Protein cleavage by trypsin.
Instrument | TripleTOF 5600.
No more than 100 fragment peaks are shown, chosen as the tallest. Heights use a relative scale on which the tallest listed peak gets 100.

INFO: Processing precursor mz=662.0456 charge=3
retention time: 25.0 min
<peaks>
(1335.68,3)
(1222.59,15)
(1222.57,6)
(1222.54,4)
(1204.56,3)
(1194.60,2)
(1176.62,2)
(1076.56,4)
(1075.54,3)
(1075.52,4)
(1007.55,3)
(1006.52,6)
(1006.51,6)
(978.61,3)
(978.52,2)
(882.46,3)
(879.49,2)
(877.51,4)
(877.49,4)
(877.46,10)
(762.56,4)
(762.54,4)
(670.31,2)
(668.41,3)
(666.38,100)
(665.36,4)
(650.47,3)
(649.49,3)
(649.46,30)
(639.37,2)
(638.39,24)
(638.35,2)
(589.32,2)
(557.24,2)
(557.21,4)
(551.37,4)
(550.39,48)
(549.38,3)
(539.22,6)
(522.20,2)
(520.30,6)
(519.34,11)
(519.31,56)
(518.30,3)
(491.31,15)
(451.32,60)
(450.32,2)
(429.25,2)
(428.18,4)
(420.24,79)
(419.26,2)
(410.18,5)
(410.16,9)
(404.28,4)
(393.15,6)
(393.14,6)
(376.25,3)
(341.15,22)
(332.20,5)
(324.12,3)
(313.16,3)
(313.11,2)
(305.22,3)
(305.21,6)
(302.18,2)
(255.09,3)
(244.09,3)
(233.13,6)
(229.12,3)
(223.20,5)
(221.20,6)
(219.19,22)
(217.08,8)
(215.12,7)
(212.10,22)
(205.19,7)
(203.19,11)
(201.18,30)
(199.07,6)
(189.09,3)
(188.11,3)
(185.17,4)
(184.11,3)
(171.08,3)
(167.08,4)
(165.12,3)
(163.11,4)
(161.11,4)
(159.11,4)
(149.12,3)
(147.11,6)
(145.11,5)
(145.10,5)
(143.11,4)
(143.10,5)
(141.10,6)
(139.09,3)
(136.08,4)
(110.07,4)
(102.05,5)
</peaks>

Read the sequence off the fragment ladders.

Precursor m/z = 662.0456, charge = 3+, neutral mass = 1983.115 Da.

Reading the y ions from the C-terminus, with water plus a proton (19.018) as the start:
y1 451.32: +432.30 = K(+304.21)
y2 550.39: +99.07 = V
y3 649.46: +99.07 = V
y4 762.54: +113.08 = L/I
y6 978.61: +216.07 = possibly D + T, or E + S
Gap from the last y ion to MH+: 1005.51 = a gap, left open

Start at 1.007 (a proton) and follow the b series from the N-terminus:
b1 420.24: +419.23 = D with the terminal +304.21
b2 519.31: +99.07 = V
b3 666.38: +147.07 = F
b5 877.46: +211.08 = possibly N + P
b6 1006.51: +129.05 = E
b8 1222.59: +216.08 = possibly D + T, or E + S
b9 1335.68: +113.09 = L/I
Step from the last b ion to MH+ less water: 630.43 = a gap, left open

Result: (+304.21)-DVF[gap 211.08]E[gap 216.08]LVVK(+304.21), incomplete where a mass is shown. Each L may be isoleucine.

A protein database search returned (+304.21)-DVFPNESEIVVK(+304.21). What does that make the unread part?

PN accounts for the 211.08 gap (calc. 211.096).
SE accounts for the 216.08 gap (calc. 216.075).
The peptide's calculated mass is 1983.114 Da.

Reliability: firm
Assigned peaks:
m/z 451.32: y1+
m/z 550.39: y2+
m/z 649.46: y3+
m/z 762.54: y4+
m/z 978.61: y6+
m/z 420.24: b1+
m/z 519.31: b2+
m/z 666.38: b3+
m/z 877.46: b5+
m/z 1006.51: b6+
m/z 1222.59: b8+
m/z 1335.68: b9+
m/z 1075.54: b7-H2O+
m/z 1204.56: b8-H2O+
m/z 491.31: a2+
m/z 638.39: a3+
m/z 978.52: a6+
m/z 1194.60: a8+
m/z 184.11: int. PN-CO
m/z 189.09: int. ES-CO
m/z 199.07: int. ES-H2O
m/z 212.10: int. PN
m/z 217.08: int. ES
m/z 244.09: int. NE
m/z 341.15: int. PNE
m/z 428.18: int. PNES
m/z 102.05: imm(E)